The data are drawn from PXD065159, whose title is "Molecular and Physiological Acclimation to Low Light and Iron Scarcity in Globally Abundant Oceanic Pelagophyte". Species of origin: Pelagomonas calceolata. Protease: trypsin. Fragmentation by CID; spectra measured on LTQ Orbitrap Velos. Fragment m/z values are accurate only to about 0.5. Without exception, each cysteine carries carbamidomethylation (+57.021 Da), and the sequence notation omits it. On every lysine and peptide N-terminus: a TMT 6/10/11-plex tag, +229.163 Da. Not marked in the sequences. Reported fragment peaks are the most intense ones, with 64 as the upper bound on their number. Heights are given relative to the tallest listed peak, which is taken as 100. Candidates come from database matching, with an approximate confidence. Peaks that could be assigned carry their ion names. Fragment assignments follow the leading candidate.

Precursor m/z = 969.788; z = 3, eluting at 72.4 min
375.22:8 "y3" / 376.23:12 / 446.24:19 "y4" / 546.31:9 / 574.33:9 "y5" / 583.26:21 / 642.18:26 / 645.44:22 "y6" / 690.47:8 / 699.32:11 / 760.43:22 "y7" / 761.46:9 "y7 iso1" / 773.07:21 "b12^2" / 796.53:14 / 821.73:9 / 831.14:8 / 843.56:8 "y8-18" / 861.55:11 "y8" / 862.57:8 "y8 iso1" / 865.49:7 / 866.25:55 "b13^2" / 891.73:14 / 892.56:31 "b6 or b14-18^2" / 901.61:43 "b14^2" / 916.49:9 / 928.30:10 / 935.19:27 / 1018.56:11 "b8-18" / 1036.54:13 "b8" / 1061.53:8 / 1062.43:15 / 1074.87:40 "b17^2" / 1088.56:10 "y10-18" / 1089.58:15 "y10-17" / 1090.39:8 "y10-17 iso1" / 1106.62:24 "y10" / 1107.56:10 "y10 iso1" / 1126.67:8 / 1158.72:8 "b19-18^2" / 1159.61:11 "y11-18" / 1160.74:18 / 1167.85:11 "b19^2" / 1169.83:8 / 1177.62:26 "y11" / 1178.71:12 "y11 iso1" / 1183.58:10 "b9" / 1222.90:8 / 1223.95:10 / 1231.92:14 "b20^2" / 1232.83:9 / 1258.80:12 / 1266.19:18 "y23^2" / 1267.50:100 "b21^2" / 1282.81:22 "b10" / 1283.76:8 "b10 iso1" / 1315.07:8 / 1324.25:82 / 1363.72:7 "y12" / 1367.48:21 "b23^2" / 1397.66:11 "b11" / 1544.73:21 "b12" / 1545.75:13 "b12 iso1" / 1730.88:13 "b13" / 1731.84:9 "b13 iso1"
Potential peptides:
#1 M[Oxidation]VETDAGSFVDFWAMNTDAQALSR	confident, 99%
Modified residues: oxidation on M1; Taxon: Pelagomonas calceolata; Stretches of unproven order: V2-S8, M15-N16, L22-S23